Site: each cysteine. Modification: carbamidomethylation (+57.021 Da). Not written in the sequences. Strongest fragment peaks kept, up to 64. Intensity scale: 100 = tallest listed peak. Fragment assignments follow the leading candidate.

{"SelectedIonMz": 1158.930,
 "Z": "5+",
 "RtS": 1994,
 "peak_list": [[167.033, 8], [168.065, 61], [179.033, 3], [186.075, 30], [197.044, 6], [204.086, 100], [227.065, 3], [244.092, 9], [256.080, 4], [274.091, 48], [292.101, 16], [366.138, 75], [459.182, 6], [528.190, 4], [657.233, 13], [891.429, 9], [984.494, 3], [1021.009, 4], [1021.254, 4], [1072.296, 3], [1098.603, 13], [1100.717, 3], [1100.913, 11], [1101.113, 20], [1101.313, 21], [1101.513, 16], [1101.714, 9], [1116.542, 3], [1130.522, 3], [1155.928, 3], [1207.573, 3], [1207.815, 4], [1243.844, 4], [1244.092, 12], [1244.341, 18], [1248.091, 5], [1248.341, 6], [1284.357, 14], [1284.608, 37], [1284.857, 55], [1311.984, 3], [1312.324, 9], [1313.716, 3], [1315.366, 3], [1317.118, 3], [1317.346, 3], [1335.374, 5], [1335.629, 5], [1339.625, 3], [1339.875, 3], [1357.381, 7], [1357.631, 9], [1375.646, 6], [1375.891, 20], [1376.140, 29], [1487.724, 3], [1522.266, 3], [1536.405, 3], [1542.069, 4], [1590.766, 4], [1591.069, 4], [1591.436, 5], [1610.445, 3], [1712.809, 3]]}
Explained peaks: no ion series assigned
Sequences that fit: unknown
Neutral mass: 5789.614 Da

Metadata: Proteolytic enzyme: trypsin. Peptides were fragmented with HCD.